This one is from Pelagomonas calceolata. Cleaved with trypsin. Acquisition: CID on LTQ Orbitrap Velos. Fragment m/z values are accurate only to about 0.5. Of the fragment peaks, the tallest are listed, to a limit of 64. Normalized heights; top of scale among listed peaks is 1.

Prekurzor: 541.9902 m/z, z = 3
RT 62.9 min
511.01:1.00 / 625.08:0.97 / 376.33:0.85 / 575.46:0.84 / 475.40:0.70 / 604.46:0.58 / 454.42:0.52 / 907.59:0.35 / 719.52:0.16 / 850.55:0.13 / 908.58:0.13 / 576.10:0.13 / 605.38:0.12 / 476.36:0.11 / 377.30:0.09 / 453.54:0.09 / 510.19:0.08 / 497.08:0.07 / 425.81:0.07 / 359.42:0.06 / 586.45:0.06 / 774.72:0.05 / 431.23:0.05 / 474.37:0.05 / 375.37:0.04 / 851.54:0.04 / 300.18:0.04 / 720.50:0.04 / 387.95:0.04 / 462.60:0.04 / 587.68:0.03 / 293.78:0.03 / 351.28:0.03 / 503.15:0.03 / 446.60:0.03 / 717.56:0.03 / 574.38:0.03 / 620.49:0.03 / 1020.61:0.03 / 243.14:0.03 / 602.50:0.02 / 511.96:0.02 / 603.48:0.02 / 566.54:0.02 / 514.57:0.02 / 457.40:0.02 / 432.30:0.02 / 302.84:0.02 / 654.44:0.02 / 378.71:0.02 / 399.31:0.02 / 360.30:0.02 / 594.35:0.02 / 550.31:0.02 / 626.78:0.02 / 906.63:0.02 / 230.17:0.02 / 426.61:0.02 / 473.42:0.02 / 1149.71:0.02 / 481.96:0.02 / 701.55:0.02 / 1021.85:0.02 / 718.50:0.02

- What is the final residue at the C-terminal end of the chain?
  The residue is lysine (K).

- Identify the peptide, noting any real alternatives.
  {"[TMT6plex]-AFATVMGIEVK[TMT6plex]": "99%"}

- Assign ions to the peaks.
  351.28 -> b5-H2O++, 376.33 -> y1, 377.30 -> y1 iso1, 387.95 -> y5++, 425.81 -> b6++, 453.54 -> y6++, 454.42 -> b7++, 457.40 -> y2-H2O, 475.40 -> y2, 476.36 -> y2 iso1, 503.15 -> y7++, 511.01 -> b8++, 566.54 -> b9-H2O++, 575.46 -> b9++, 586.45 -> y3-H2O, 602.50 -> b4-H2O, 604.46 -> y3, 605.38 -> y3 iso1, 620.49 -> b4, 625.08 -> b10++, 717.56 -> y4, 719.52 -> b5, 720.50 -> b5 iso1, 850.55 -> b6, 851.54 -> b6 iso1, 907.59 -> b7, 908.58 -> b7 iso1, 1020.61 -> b8, 1149.71 -> b9

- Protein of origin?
  OsmC-like protein (PCAL00307_LOCUS17919, A0A7S4EB97), residues 110 to 120.

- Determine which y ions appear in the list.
  y1, y2, y3, y4, y5, y6 and y7.

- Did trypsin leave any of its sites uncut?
  None were missed.